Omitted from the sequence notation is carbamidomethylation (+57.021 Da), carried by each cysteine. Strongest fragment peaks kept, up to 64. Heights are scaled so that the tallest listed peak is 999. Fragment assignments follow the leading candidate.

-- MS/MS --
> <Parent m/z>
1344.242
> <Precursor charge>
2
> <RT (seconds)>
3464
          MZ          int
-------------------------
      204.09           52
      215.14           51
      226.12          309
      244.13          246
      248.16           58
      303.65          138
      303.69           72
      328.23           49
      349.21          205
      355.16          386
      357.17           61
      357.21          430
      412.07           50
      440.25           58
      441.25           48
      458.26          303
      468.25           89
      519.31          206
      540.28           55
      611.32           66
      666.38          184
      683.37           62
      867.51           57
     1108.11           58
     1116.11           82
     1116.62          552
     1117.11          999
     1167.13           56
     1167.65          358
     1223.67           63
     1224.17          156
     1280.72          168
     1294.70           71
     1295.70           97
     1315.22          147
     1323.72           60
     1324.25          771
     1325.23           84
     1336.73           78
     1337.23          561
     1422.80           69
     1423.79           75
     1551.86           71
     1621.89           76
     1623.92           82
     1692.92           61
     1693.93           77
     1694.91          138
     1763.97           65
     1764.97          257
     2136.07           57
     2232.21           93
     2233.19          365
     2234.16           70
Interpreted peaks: y2 +TK = 248.16, y3 +T = 349.21, y5 +GL = 519.31, y6 +F = 666.38, b2 +[Carbamyl]-SL = 244.13, b3 +L = 357.21, b4 +T = 458.26, b16 = 1692.92, b2-H2O = 226.12, b4-H2O = 440.25, LLT internal = 328.23, PEQ internal = 355.16, PEQI internal = 468.25, b16 isotope = 1693.93
Assignment: [Carbamyl]-SLLTPEQIAAAQKANLESLFGLTTK
Certainty: very low, 35%
Precursor neutral mass: 2686.469 Da

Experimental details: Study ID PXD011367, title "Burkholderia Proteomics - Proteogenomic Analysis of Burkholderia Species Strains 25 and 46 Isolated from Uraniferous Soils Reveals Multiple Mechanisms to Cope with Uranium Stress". Species of origin: Burkholderia sp. H5.7(2011). Conditions of this sample: strain: SRS-46; genome: SAMN08567954; material: cells; treatment: untreated (no uranium); dose: 0 µM uranium; time: 1 day; medium: 4 M medium with 0.04% yeast extract. Proteolysis was carried out with trypsin. Mass spectrometer used: Q Exactive.